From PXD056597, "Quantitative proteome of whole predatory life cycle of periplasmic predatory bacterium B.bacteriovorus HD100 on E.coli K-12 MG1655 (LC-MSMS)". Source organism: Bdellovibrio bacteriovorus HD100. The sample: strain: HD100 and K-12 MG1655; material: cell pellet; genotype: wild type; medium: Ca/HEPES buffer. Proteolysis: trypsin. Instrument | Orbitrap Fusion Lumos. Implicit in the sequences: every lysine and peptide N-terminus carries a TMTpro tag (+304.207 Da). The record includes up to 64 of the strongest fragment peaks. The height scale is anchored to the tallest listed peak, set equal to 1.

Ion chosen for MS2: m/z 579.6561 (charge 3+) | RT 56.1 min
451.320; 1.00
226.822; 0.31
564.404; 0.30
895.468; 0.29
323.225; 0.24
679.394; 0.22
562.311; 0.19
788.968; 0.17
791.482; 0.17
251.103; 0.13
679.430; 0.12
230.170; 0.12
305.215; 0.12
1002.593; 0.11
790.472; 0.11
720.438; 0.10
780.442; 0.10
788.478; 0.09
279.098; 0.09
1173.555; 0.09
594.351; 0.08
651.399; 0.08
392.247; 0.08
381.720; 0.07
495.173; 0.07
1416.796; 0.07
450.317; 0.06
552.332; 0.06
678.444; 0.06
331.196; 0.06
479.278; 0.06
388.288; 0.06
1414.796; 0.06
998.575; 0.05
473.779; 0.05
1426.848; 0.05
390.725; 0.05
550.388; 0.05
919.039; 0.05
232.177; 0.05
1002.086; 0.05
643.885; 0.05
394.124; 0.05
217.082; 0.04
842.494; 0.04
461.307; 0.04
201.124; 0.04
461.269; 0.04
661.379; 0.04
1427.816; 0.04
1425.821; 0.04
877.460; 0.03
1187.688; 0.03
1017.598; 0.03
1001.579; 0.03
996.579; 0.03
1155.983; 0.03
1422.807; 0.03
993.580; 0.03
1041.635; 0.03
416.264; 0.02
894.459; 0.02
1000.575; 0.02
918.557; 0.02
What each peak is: 451.320: y1 | 564.404: y2 | 895.468: b6 | 679.394: b4 | 562.311: b3-H2O | 251.103: internal DY-CO | 679.430: y3 | 305.215: intact tag | 780.442: b5 | 279.098: internal DY | 1173.555: b8 | 651.399: a4 | 392.247: b1 | 495.173: internal TDYD | 552.332: a3 | 479.278: b2 | 394.124: internal DYD | 217.082: internal TD | 842.494: y4 | 201.124: internal TV | 461.269: b2-H2O | 661.379: b4-H2O | 877.460: b6-H2O
Candidate sequences:
* SSTVTDYDIK 99%
Theoretical neutral mass: 1735.9489 Da; Precursor mass error: -1.4 ppm; Matched intensity: 54%; Cleavages seen: 8 of 9; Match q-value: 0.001; Organism: Bdellovibrio bacteriovorus; Residues the ladder does not order: T3-V4